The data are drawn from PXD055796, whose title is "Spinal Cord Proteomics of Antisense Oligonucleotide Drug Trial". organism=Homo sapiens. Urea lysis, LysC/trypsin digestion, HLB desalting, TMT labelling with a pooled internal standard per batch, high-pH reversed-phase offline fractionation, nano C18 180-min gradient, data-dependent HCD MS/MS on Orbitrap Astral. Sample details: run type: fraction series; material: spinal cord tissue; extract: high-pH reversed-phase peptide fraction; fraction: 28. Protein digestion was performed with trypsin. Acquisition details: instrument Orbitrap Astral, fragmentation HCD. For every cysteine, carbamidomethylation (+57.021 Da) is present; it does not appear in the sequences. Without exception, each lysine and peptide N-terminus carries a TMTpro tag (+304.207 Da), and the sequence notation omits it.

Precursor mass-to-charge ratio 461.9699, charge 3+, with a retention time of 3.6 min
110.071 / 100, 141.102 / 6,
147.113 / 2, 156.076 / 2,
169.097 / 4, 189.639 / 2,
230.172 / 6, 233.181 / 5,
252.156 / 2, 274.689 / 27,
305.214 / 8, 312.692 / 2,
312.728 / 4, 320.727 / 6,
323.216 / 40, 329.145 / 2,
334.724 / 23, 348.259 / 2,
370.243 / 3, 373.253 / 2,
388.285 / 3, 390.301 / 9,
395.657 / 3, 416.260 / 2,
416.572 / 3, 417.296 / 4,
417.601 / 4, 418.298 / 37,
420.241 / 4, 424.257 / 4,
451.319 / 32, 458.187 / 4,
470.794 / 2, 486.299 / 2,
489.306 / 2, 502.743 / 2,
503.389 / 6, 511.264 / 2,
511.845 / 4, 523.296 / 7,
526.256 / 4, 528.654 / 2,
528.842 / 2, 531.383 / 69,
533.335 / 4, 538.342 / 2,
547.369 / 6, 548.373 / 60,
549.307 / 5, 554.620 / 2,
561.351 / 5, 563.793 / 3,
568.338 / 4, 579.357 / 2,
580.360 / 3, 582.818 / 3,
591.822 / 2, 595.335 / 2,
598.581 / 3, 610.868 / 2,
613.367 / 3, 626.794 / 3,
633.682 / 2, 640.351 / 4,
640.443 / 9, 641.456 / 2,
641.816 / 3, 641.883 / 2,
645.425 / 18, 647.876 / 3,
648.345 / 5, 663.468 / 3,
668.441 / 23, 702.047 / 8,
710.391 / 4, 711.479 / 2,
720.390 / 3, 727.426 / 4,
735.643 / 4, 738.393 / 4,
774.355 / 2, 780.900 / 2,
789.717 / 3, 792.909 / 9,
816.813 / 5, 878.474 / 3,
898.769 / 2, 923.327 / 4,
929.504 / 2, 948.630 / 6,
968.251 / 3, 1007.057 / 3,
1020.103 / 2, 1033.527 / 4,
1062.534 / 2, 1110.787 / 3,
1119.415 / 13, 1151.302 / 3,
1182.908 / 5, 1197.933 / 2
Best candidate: LLHAPPK
Reliability: high
Elemental formula: C53[13C]14H112N12[15N]4O14; Precursor error: -1.2 ppm; Bonds covered: 6 of 6; From protein: Acidic fibroblast growth factor intracellular-binding protein (FIBP, O43427); Protein's organism: Homo sapiens; Measured neutral mass: 1382.888 Da; Residues the ladder does not order: none
Ion assignments: imm H 110.071 | AP-CO internal 141.102 | AP internal 169.097 | y2 2+ 274.689 | tag ion 305.214 | y3 2+ 323.216 | b3 2+ 334.724 | b4 2+ 370.243 | a1 390.301 | b1 418.298 | y1 451.319 | a2 503.389 | b2 531.383 | y2 548.373 | a3 640.443 | y3 645.425 | b3 668.441